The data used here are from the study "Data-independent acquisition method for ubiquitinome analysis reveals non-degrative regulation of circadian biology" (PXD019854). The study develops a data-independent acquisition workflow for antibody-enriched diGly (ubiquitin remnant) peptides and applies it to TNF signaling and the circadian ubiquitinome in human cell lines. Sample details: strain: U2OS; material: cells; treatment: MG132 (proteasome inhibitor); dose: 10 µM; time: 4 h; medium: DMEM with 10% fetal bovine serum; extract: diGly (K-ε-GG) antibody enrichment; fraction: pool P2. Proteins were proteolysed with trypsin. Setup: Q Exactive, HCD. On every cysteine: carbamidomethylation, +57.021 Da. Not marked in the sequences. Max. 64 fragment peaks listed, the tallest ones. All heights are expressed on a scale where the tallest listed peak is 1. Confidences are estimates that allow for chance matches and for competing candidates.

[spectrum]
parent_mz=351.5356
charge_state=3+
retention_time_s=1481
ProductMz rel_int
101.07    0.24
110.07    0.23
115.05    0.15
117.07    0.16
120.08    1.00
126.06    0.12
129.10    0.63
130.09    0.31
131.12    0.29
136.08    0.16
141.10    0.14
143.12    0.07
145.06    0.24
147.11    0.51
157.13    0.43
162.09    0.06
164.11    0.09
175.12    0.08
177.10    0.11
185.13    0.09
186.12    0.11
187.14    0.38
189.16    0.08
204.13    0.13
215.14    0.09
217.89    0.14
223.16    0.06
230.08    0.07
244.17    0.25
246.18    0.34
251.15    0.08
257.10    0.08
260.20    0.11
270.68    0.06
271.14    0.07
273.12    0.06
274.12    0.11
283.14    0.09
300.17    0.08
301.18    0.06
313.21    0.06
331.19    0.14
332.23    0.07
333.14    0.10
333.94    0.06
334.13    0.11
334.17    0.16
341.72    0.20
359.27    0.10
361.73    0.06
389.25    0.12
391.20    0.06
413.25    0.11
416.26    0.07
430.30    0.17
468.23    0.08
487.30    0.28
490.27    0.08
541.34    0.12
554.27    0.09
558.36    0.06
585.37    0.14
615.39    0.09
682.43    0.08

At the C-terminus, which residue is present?
K, lysine.

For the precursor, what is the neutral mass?
The neutral mass is 1051.585 Da, from (m/z − 1.00728) × 3.

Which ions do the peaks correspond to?
* 129.10 = y1-18
* 130.09 = y1-17
* 147.11 = y1
* 274.12 = b2
* 341.72 = y5^2
* 389.25 = y2
* 468.23 = b4
* 585.37 = y4
* 682.43 = y5

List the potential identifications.
LCPPPVK[+114.0429]K
Confidence: secure, 99%
Lower-ranked matches: none

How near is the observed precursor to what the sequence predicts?
The calculated m/z is 351.5356, so the error is +0.1 ppm.

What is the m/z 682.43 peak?
m/z 682.43 is labelled y5, which refers to the last 5 residues (PPVKK), charge 1+.

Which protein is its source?
Ras-related C3 botulinum toxin substrate 1 (RAC1, P63000), residues 177 to 184 (shared; other genes: 1).

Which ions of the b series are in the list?
b2 and b4.